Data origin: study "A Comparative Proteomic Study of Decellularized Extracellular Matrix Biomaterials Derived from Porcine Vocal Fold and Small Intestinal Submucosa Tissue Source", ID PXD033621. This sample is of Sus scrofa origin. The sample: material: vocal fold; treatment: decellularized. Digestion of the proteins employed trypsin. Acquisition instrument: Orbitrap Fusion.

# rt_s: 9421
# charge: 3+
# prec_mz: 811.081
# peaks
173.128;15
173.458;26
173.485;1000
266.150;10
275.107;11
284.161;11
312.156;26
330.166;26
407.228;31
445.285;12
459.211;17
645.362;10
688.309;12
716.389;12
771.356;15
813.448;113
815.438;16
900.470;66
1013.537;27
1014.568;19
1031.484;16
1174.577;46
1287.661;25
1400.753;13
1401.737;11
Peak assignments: 445.285 -> y4, 645.362 -> y6 +EA, 716.389 -> y7 +A, 813.448 -> y8 +P, 407.228 -> y8++, 900.470 -> y9 +S, 1174.577 -> y11 +C[Carboxymethyl]L, 1287.661 -> y12 +L, 1400.753 -> y13 +L, 330.166 -> b3 +[Acetyl]-SSI, 459.211 -> b4 +E, 688.309 -> b6 +QT, 1031.484 -> b9 +TEI, 312.156 -> b3-H2O, 771.356 -> b7-H2O
Best hit: [Acetyl]-SSIEQTTEILLC[Carboxymethyl]LSPAEAANLK
Estimated probability: 99%
Could also be: none found
Calculated mass: 2430.2200 Da; Matched intensity: 28%; Precursor neutral mass: 2430.221 Da; Order not fixed by the main ion series: S1-I3, Q5-T6, T7-I9, C12-L13, E17-A18, A19-K22